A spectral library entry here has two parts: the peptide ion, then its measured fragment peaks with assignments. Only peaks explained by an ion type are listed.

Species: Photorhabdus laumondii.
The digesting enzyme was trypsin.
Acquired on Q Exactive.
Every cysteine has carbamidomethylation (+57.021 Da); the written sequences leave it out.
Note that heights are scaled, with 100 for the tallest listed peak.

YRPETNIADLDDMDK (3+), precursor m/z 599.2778
129.103 9 y1-H2O
130.087 4 y1-NH3
136.076 7 Y immonium
147.113 7 y1
159.077 2 int AD-CO
187.072 3 int AD
199.108 3 int PE-CO
201.124 9 int DL-CO
227.103 3 int PE
229.119 6 int DL
247.075 2 int DM
262.140 12 y2
300.157 2 int IAD
303.145 9 b2-NH3
315.157 4 b5-H2O^2+
320.172 8 b2
344.146 5 int DLD
362.103 2 int DDM
372.179 8 b6-H2O^2+
381.183 8 b6^2+
393.180 12 y3
437.725 8 b7^2+
442.192 3 int PETN
459.172 5 int DLDD
473.243 2 b8^2+
477.130 3 int DDMD
508.208 13 y4
546.268 9 b4
623.234 20 y5
629.305 7 b5-H2O
647.315 10 b5
733.364 8 a6
736.319 23 y6
743.349 3 b6-H2O
744.336 4 b6-NH3
761.358 100 b6
846.448 13 a7
851.346 50 y7
874.443 15 b7
904.370 2 y8-H2O
922.383 43 y8
945.477 2 b8
1035.466 2 y9
1043.479 2 b9-NH3
1060.508 6 b9
Reliability: 99%

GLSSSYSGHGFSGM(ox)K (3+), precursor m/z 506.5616
110.072 10 H immonium
120.081 5 F immonium
129.103 15 y1-H2O
130.087 4 y1-NH3
136.076 19 Y immonium
143.118 100 a2
147.077 7 int SS-CO
147.113 8 y1
157.061 4 int SS-H2O
171.113 25 b2
175.072 7 int SS
223.108 7 int SY-CO
240.134 2 b3-H2O
244.093 8 int SSS-H2O
251.103 5 int SY
258.145 4 b3
262.104 2 int SSS
294.148 2 y2
351.170 3 y3
374.204 2 y4-CH4SO
390.179 4 y7^2+
418.691 3 y8^2+
430.207 4 y9-CH4SO^2+
438.201 4 y4
462.206 7 y9^2+
500.558 2 prec-H2O^3+
511.739 5 y10-CH4SO^2+
543.738 8 y10^2+
555.255 8 y11-CH4SO^2+
578.291 6 y6-CH4SO
587.254 13 y11^2+
598.771 6 y12-CH4SO^2+
624.277 2 y6-H2O
630.769 9 y12^2+
642.289 25 y6
665.281 4 y13-H2O^2+
674.286 20 y13^2+
715.352 3 y7-CH4SO
772.374 5 y8-CH4SO
779.351 3 y7
836.372 6 y8
859.406 8 y9-CH4SO
923.404 9 y9
1022.470 2 y10-CH4SO
1086.471 2 y10
Reliability: 99%

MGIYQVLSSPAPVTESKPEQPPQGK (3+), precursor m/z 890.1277
189.069 22 b2
201.124 10 int LS
204.134 9 y2
228.135 10 int QV
274.159 10 a3
292.129 46 int YQ
302.153 55 b3
391.198 20 int YQV
429.246 15 y4
437.222 15 a4
462.235 8 int GIYQ
465.217 15 b4
526.299 100 y5
565.279 11 a5
576.251 8 b5-NH3
593.275 19 b5
637.333 8 y6-NH3
642.348 13 int PVTESK
654.357 8 y6
664.348 16 a6
675.315 10 b6-NH3
692.344 25 b6
761.399 73 y14^2+
805.431 10 b7
845.445 89 y16^2+
880.453 71 y8
932.477 73 y18^2+
989.019 86 y19^2+
1008.551 10 y9
1038.555 50 y20^2+
1094.071 16 y21-NH3^2+
1095.578 25 y10
1102.580 16 y21^2+
1184.117 8 y22^2+
1184.613 13 y22^2+ isotope
1224.622 12 y11
1325.673 26 y12
1521.793 39 y14
1689.885 13 y16
Reliability: 99%